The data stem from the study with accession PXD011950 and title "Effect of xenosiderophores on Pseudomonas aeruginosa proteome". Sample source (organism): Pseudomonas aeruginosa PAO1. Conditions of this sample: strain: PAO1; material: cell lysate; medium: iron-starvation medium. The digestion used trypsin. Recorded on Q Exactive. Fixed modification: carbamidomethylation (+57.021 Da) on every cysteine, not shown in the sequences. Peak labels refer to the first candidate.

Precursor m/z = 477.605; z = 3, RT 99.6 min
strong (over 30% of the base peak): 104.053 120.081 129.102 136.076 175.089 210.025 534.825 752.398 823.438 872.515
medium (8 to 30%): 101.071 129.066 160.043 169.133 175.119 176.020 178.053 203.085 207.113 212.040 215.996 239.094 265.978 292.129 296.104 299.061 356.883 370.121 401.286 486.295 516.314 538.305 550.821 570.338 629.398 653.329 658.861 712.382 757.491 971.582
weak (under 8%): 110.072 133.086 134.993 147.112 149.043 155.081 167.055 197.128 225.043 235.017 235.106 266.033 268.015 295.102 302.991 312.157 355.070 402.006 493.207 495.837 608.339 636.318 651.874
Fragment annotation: 175.119 y(1) +R | 401.286 y(3) +LI | 516.314 y(4) +D | 629.398 y(5) +L | 757.491 y(6) +K | 872.515 y(7) +D | 971.582 y(8) +V | 486.295 y(8)^2 | 534.825 y(9)^2 +P | 570.338 y(10)^2 +A | 651.874 y(11)^2 +Y | 129.066 b(2) +GA | 292.129 b(3) +Y | 101.071 a(2) | 312.157 int PVD | 136.076 imm(Y)
Peptide matches: {"GAYAPVDKLDLIR": 0.99}
Modified residues: none
Chemical formula: C65H107N17O19
Calculated mass: 1429.7929 Da
Matched intensity: 37%
Backbone bonds with an ion: 10 of 12
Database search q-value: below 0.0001
Organism: Pseudomonas aeruginosa
Neutral mass: 1429.793 Da
Stretches of unproven order: G1-A2